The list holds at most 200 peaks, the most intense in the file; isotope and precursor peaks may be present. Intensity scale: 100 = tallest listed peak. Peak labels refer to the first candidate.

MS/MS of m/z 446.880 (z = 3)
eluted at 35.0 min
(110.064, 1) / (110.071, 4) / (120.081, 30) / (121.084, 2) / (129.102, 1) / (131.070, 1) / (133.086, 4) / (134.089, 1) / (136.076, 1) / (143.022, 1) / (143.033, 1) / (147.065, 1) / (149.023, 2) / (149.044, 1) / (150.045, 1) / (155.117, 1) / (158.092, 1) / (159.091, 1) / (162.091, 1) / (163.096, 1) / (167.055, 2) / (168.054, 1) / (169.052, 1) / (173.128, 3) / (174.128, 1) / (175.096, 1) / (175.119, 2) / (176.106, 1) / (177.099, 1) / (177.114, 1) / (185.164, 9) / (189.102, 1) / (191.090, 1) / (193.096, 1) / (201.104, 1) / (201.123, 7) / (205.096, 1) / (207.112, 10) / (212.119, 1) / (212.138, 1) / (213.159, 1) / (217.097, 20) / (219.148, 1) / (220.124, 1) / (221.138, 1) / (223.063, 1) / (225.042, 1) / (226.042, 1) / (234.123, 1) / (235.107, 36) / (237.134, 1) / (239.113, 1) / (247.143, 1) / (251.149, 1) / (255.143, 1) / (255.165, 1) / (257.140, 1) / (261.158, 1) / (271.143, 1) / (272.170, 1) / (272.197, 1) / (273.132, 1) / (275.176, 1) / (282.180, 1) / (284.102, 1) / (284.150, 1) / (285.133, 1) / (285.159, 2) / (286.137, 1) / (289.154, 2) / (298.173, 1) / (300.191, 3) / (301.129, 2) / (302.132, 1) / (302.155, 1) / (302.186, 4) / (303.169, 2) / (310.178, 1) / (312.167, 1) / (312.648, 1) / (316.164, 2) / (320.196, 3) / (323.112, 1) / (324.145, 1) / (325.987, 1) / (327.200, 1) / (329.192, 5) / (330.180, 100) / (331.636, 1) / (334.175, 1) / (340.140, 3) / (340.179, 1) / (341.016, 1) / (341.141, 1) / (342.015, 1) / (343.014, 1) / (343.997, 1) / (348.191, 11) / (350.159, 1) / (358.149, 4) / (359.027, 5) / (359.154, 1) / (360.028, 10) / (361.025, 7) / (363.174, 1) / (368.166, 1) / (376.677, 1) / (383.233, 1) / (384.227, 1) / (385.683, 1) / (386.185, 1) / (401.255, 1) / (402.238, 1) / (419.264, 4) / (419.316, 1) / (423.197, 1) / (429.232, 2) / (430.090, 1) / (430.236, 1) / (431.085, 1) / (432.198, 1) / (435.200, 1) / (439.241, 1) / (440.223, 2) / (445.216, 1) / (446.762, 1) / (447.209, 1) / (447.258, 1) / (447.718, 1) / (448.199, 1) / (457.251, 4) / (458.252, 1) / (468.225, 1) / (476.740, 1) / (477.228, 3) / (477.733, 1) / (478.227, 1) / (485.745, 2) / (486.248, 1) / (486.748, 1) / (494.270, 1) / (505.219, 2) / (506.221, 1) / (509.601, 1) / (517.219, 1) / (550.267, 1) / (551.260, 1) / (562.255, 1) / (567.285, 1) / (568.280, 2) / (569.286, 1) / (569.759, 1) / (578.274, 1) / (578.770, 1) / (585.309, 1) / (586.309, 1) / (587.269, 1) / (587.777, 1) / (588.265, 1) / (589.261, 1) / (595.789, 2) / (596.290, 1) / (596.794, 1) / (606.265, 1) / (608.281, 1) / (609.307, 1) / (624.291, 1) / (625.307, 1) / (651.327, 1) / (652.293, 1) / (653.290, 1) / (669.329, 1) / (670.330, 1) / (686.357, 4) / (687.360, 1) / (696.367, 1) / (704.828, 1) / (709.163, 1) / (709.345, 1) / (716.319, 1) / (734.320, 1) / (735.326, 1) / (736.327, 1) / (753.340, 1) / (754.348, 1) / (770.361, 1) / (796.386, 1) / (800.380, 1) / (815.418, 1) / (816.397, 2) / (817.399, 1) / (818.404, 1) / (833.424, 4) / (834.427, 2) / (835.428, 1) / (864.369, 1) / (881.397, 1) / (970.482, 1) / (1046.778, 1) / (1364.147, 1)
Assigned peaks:
175.119: y1 +R
272.170: y2 +P
329.192: y3 +G
457.251: y4 +Q
585.309: y5 +Q
686.357: y6 +T
833.424: y7 +F
970.482: y8 +H
485.745: y8++
595.789: y10++ +GY
205.096: b2 +FG
505.219: b4 +YH
753.340: b6 +FT
881.397: b7 +Q
158.092: y1-NH3
255.143: y2-NH3
312.167: y3-NH3
439.241: y4-H2O
440.223: y4-NH3
568.280: y5-NH3
669.329: y6-NH3
815.418: y7-H2O
816.397: y7-NH3
476.740: y8-H2O++
477.228: y8-NH3++
587.269: y10-NH3++
735.326: b6-H2O
864.369: b7-NH3
432.198: b7-H2O++
177.099: a2
358.149: int GYH
386.185: int HFT
448.199: int YHF
110.071: imm H
120.081: imm F
136.076: imm Y
121.084: imm F isotope
359.154: int GYH isotope
458.252: y4 isotope
477.733: y8-NH3++ isotope
486.248: y8++ isotope
486.748: y8++ 2nd isotope
506.221: b4 isotope
569.286: y5-NH3 isotope
586.309: y5 isotope
596.290: y10++ isotope
596.794: y10++ 2nd isotope
670.330: y6-NH3 isotope
687.360: y6 isotope
736.327: b6-H2O isotope
754.348: b6 isotope
817.399: y7-NH3 isotope
818.404: y7-NH3 2nd isotope
834.427: y7 isotope
835.428: y7 2nd isotope
Ranking: {"FGYHFTQQGPR as its M+1 isotope": "very likely, 90%"}
Mods: none
Chemical formula: C62H84N18O16
Share of listed intensity explained: 24%
Observed mass: 1337.618 Da (M+1 peak)
Order taken from the database: none

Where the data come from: Species of origin: Homo sapiens. The protease used was trypsin. Method used for fragmentation: HCD.